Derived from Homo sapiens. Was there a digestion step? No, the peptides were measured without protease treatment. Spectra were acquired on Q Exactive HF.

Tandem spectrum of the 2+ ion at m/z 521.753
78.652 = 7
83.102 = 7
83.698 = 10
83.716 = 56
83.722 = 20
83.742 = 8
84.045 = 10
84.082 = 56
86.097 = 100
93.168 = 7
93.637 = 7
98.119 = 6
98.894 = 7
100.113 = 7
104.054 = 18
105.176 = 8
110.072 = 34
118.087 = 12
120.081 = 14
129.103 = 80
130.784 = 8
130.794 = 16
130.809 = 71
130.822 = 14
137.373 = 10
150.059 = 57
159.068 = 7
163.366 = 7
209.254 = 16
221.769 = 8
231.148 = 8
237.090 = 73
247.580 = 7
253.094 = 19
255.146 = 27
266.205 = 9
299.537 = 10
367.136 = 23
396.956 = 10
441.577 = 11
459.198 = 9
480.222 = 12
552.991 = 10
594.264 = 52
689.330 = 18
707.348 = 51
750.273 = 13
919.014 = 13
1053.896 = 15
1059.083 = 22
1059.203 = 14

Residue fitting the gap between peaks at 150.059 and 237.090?
Delta = 87.031; match: serine (S) (residue mass 87.032).

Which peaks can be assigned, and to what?
y1 150.059 | y2 237.090 | b2 253.094 | b3 367.136 | b4 480.222 | b5 594.264 | b6 707.348 | b6-H2O 689.330 | Imm-L/I 86.097 | Imm-M 104.054 | Imm-H 110.072

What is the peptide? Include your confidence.
1. DHNINLVSM	0.99

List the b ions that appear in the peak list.
b2, b3, b4, b5 and b6.